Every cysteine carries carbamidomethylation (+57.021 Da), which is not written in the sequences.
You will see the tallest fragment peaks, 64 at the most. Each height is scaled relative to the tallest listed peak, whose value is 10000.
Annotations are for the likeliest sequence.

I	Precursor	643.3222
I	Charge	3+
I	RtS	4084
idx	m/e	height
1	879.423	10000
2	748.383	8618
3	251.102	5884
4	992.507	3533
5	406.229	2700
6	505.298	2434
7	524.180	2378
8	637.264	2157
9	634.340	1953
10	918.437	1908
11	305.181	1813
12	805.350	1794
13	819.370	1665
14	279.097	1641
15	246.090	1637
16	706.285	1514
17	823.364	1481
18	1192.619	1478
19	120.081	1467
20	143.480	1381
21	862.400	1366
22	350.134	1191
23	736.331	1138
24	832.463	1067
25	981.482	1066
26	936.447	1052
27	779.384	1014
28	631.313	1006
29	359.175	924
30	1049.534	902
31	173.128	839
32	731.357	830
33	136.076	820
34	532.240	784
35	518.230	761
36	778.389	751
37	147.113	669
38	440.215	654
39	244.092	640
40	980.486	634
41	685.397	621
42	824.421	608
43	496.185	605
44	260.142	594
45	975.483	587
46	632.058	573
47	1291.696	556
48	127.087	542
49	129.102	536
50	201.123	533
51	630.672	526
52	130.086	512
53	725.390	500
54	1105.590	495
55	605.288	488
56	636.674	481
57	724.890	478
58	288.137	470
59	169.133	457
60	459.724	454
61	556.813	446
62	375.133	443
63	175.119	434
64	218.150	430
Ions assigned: none made
Likeliest peptide: no reliable match

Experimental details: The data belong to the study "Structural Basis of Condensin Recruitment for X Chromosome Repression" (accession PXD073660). The sample analysed here came from Caenorhabditis elegans. Sample details: treatment: BS3 cross-linking; dose: 0.5 mM BS3; extract: in-gel trypsin digest of cross-linked bands. The protease used was trypsin. For these measurements the instrument was Orbitrap Ascend.